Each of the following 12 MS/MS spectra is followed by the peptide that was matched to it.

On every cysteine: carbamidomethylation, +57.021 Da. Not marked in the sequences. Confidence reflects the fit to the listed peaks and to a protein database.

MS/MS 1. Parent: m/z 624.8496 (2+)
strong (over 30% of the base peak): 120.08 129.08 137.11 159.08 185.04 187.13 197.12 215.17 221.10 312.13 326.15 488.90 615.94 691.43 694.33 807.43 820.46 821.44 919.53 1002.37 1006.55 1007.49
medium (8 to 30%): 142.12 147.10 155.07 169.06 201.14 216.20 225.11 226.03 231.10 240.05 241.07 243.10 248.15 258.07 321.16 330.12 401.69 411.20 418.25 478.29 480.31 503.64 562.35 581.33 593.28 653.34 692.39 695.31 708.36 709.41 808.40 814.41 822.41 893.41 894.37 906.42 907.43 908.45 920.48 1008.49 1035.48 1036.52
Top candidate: ELSVEEQIK[Label:13C(6)15N(2)]R[Label:13C(6)15N(4)]
Match confidence: 99%
Labelled peaks: y_1 = 185.04, a_2 = 215.17, b_2-H2O = 225.11, b_2 = 243.10, b_3-H2O = 312.13, y_2 = 321.16, b_3 = 330.12, b_4-H2O = 411.20, y_4 = 562.35, prec-H2O^2+ = 615.94, y_5 = 691.43, y_5 iso1 = 692.39, y_6 = 820.46, y_6 iso1 = 821.44, y_7 = 919.53, y_7 iso1 = 920.48, y_8 = 1006.55, y_8 iso1 = 1007.49

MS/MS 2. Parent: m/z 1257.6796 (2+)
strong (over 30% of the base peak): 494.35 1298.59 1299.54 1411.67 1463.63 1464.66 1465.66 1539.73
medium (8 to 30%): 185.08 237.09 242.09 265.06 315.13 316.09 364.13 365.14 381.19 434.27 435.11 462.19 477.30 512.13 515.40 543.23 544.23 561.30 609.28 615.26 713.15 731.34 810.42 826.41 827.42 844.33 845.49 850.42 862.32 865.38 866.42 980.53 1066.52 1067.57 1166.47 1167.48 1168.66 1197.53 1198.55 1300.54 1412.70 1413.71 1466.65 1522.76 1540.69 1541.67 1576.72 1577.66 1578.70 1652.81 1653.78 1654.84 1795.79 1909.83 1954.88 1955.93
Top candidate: SLNFVSTLLQITMSEQLDLPVR[Label:13C(6)15N(4)]
Match confidence: 99%
Labelled peaks: y_1 = 185.08, b_3 = 315.13, y_3-NH3 = 364.13, y_3-NH3 iso1 = 365.14, y_3 = 381.19, a_4 = 434.27, b_4 = 462.19, y_4-NH3 = 477.30, y_4 = 494.35, b_5-H2O = 543.23, b_5-NH3 = 544.23, b_5 = 561.30, y_5 = 609.28, b_7-H2O = 731.34, b_8-H2O = 844.33, y_7 = 850.42, b_8 = 862.32, y_9 = 1066.52, y_10 = 1197.53, y_11 = 1298.59, y_11 iso1 = 1299.54, y_12 = 1411.67, y_12 iso1 = 1412.70, y_13-NH3 = 1522.76, y_13 = 1539.73, y_13 iso1 = 1540.69, y_14 = 1652.81, y_14 iso1 = 1653.78

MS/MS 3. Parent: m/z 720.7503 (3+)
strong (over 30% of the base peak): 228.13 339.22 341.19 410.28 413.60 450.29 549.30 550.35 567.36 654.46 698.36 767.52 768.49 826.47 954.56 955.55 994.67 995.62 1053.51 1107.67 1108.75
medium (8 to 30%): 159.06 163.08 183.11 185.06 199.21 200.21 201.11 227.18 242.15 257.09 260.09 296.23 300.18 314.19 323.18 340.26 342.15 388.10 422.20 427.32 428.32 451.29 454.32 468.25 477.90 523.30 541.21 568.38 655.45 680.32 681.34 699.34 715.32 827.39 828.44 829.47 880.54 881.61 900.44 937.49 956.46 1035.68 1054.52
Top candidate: EPLQVMQQVLNIISLLWK[Label:13C(6)15N(2)]
Match confidence: 95%
Labelled peaks: Imm-W = 159.06, a_2 = 199.21, b_2 = 227.18, y_2 = 341.19, b_4-H2O = 450.29, y_3 = 454.32, b_4 = 468.25, b_5-H2O or y_4-H2O = 549.30, y_4 or b_5 = 567.36, y_5 = 654.46, y_5 iso1 = 655.45, b_6-H2O = 680.32, b_6-NH3 = 681.34, b_6 = 698.36, b_6 iso1 = 699.34, y_6 = 767.52, y_6 iso1 = 768.49, b_7 = 826.47, b_7 iso1 = 827.39, y_7 = 880.54, b_8-NH3 = 937.49, b_8 = 954.56, b_8 iso1 = 955.55, y_8 = 994.67, y_8 iso1 = 995.62, b_9 = 1053.51, y_9 = 1107.67

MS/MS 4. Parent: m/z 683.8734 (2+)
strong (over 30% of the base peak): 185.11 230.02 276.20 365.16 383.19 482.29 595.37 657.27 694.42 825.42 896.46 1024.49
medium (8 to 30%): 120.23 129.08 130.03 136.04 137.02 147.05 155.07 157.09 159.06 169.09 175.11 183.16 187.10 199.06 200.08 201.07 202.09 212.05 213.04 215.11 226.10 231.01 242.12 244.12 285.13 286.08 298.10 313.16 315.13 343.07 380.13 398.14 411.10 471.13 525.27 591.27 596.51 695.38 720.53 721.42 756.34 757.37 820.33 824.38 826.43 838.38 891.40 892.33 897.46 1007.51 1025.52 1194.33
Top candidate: DNIQAMVIVPTR[Label:13C(6)15N(4)]
Match confidence: 99%
Labelled peaks: y_1 = 185.11, b_2-H2O = 212.05, b_2-NH3 = 213.04, b_2 = 230.02, a_3 = 315.13, b_3 = 343.07, y_3-H2O = 365.16, y_3 = 383.19, b_4 = 471.13, y_4 = 482.29, b_5-NH3 = 525.27, y_5 = 595.37, y_5 iso1 = 596.51, y_6 = 694.42, y_6 iso1 = 695.38, y_7 = 825.42, y_7 iso1 = 826.43, y_8 = 896.46, y_8 iso1 = 897.46, y_9-NH3 = 1007.51, y_9 = 1024.49, y_9 iso1 = 1025.52

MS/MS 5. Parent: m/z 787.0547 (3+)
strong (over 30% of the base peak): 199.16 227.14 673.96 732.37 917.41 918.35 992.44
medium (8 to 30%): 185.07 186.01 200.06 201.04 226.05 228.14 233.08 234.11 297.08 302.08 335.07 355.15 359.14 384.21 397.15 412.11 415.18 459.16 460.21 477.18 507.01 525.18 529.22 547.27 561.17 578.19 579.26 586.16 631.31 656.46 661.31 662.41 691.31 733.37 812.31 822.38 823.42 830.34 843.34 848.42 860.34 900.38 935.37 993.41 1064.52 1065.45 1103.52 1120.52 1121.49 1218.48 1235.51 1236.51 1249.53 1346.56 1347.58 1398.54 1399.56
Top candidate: IIMTSSASGIYGNFGQANYSAAK[Label:13C(6)15N(2)]
Match confidence: 99%
Labelled peaks: a_2 = 199.16, y_2 = 226.05, b_2 = 227.14, y_3 = 297.08, y_4 = 384.21, b_4 or y_9^2+ = 459.16, y_5 = 547.27, y_6 = 661.31, y_6 iso1 = 662.41, y_7 = 732.37, y_7 iso1 = 733.37, b_9-H2O = 830.34, y_8-NH3 = 843.34, b_9 = 848.42, y_8 = 860.34, y_9-NH3 = 900.38, y_9 = 917.41, y_9 iso1 = 918.35, y_20-H2O^2+ = 992.44, y_10 = 1064.52, y_10 iso1 = 1065.45, y_12-NH3 = 1218.48, y_12 = 1235.51, y_12 iso1 = 1236.51, y_13 = 1398.54, y_13 iso1 = 1399.56

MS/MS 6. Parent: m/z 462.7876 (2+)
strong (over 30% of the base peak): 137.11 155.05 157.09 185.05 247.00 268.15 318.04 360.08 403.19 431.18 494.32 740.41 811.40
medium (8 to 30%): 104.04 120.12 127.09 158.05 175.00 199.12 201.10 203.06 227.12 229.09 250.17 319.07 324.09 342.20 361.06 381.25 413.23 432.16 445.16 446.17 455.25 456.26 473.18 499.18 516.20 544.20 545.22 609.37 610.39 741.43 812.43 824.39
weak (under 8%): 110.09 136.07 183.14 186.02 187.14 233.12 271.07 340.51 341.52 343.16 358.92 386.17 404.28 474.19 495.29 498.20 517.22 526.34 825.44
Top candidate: IAMDLILK[Label:13C(6)15N(2)]
Match confidence: 99%
Labelled peaks: Imm-M = 104.04, y_1-H2O = 137.11, y_1 = 155.05, a_2 = 157.09, b_2 = 185.05, y_2-H2O = 250.17, y_2 = 268.15, y_3 = 381.25, b_4-H2O = 413.23, b_4 = 431.18, b_4 iso1 = 432.16, y_4 = 494.32, y_4 iso1 = 495.29, a_5 = 516.20, b_5-H2O = 526.34, b_5 = 544.20, b_5 iso1 = 545.22, y_5 = 609.37, y_5 iso1 = 610.39, y_6 = 740.41, y_6 iso1 = 741.43, y_7 = 811.40, y_7 iso1 = 812.43

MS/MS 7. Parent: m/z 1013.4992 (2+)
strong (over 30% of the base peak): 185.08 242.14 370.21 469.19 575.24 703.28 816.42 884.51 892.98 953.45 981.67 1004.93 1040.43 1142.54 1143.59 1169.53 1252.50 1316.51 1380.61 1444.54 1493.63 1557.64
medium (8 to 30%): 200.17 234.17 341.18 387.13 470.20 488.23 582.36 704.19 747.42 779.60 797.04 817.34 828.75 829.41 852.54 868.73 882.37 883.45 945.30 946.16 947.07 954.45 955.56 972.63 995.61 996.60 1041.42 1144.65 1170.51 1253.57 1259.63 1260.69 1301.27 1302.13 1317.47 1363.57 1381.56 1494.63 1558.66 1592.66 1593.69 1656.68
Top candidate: LQQVLQM[Oxidation]ESHIQSTSDR[Label:13C(6)15N(4)]
Match confidence: 99%
Labelled peaks: y_1 = 185.08, b_2 = 242.14, b_3 = 370.21, y_3 = 387.13, b_4 = 469.19, y_4 = 488.23, y_5 = 575.24, b_5 = 582.36, y_6 = 703.28, y_6 iso1 = 704.19, y_13^2+ = 779.60, y_7 = 816.42, y_7 iso1 = 817.34, a_7 = 829.41, y_15^2+ = 892.98, y_8 = 953.45, y_8 iso1 = 954.45, prec-H2O^2+ = 1004.93, y_9 = 1040.43, y_9 iso1 = 1041.42, y_10 = 1169.53, y_10 iso1 = 1170.51, y_11 = 1316.51, y_11 iso1 = 1317.47, y_12 = 1444.54, y_13 = 1557.64, y_13 iso1 = 1558.66, y_14 = 1656.68

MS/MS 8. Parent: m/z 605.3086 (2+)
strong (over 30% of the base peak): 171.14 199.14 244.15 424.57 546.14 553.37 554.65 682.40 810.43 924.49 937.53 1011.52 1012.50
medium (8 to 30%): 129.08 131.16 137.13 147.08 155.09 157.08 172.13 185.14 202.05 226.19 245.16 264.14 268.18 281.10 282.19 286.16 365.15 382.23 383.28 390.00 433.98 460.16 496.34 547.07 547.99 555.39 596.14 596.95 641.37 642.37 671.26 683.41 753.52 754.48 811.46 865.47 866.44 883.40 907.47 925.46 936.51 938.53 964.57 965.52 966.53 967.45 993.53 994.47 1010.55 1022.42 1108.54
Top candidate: TPSNGAEGLTPR[Label:13C(6)15N(4)]
Match confidence: 99%
Labelled peaks: a_2 = 171.14, y_1 = 185.14, b_2 = 199.14, y_2-H2O = 264.14, b_3-H2O = 268.18, y_2 = 282.19, b_3 = 286.16, b_4-H2O = 382.23, y_3 = 383.28, y_4 = 496.34, y_5 = 553.37, y_11^2+ = 554.65, y_6 = 682.40, y_6 iso1 = 683.41, y_7 = 753.52, y_7 iso1 = 754.48, y_8 = 810.43, y_8 iso1 = 811.46, y_9-NH3 = 907.47, y_9 = 924.49, y_9 iso1 = 925.46, y_10-H2O = 993.53, y_10-NH3 = 994.47, y_10 = 1011.52, y_10 iso1 = 1012.50, y_11 = 1108.54

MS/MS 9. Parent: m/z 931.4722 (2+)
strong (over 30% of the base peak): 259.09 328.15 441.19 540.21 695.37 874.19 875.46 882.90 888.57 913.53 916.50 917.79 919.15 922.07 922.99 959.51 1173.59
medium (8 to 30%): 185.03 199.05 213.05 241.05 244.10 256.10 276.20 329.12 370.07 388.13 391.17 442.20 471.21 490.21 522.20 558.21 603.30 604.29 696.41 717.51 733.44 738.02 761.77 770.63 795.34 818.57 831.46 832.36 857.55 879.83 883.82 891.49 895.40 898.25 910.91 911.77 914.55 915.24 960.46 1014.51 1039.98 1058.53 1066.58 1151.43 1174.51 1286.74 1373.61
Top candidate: EEETSIDVAGK[Label:13C(6)15N(2)]PNEVTK[Label:13C(6)15N(2)]
Match confidence: 99%
Labelled peaks: b_2-H2O = 241.05, y_2 = 256.10, b_2 = 259.09, b_3-H2O = 370.07, b_3 = 388.13, b_4-H2O or y_9-H2O^2+ = 471.21, b_5-H2O = 558.21, y_6 = 695.37, y_6 iso1 = 696.41, y_14^2+ = 738.02, y_7 = 831.46, y_8 = 888.57, prec-H2O^2+ = 922.07, y_9 = 959.51, y_9 iso1 = 960.46, y_10 = 1058.53, y_11 = 1173.59, y_11 iso1 = 1174.51, y_12 = 1286.74, y_13 = 1373.61

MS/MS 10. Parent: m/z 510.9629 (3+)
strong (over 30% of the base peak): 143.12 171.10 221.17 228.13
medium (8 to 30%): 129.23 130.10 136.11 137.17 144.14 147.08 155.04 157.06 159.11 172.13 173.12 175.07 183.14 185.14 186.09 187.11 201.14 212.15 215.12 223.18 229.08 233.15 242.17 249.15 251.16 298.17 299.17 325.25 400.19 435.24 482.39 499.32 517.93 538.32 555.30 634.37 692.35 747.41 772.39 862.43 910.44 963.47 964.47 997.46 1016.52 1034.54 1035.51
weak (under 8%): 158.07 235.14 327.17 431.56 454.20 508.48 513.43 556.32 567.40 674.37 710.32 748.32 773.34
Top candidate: AVGVAVATGLHTELGK[Label:13C(6)15N(2)]
Match confidence: 99%
Labelled peaks: a_2 = 143.12, y_1 = 155.04, b_2 = 171.10, y_2 = 212.15, b_3 = 228.13, a_4 = 299.17, y_3 = 325.25, b_4 = 327.17, y_8^2+ = 431.56, y_4 = 454.20, y_9^2+ = 482.39, y_10^2+ = 517.93, y_5-NH3 = 538.32, y_5 = 555.30, y_11^2+ = 567.40, y_6-H2O = 674.37, y_6 = 692.35, y_8 = 862.43, y_9 = 963.47, y_9 iso1 = 964.47, y_10-H2O = 1016.52, y_10 = 1034.54, y_10 iso1 = 1035.51

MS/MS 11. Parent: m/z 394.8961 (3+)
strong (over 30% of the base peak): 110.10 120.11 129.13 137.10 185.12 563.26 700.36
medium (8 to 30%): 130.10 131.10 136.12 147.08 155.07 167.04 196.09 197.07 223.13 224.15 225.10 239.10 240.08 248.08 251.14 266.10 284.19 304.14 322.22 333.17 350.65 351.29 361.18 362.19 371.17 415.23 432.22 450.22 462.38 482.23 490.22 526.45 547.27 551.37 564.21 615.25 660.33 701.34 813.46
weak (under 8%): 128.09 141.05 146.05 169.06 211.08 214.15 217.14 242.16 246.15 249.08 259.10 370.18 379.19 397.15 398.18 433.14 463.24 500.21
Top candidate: LQQLHLQHR[Label:13C(6)15N(4)]
Match confidence: 99%
Labelled peaks: Imm-H = 110.10, y_1 = 185.12, a_2 = 214.15, b_2-NH3 = 225.10, b_2 = 242.16, y_2-H2O = 304.14, y_2 = 322.22, y_5^2+ = 350.65, b_3 = 370.18, y_3-H2O = 432.22, y_3 = 450.22, y_4 = 563.26, y_4 iso1 = 564.21, y_5 = 700.36, y_5 iso1 = 701.34, y_6 = 813.46

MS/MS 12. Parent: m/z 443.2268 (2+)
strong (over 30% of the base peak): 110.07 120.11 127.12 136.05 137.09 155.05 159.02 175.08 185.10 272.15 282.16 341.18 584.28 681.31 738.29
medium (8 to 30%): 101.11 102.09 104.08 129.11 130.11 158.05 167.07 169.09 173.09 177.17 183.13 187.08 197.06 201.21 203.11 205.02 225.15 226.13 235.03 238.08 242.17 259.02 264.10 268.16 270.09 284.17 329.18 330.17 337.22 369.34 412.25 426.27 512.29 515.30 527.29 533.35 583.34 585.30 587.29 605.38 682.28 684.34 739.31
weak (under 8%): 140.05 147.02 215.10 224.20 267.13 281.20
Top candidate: FGPGDQVR[Label:13C(6)15N(4)]
Match confidence: 99%
Labelled peaks: y_1-H2O = 167.07, a_2 = 177.17, y_1 = 185.10, b_2-H2O = 187.08, b_2 = 205.02, y_4^2+ = 264.10, y_2-NH3 = 267.13, y_2 = 284.17, y_6^2+ or b_4-H2O = 341.18, y_3 = 412.25, y_4 = 527.29, y_5 = 584.28, y_5 iso1 = 585.30, y_6 = 681.31, y_6 iso1 = 682.28, y_7 = 738.29, y_7 iso1 = 739.31

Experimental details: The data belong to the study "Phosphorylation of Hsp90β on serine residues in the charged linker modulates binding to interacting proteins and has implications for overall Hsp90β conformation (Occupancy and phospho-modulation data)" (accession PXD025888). The origin of the sample is Homo sapiens. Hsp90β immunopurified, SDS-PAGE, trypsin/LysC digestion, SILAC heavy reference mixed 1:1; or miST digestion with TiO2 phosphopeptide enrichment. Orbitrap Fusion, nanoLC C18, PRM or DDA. The peptides were measured on Orbitrap Fusion. Fragment tolerance: 0.5 m/z.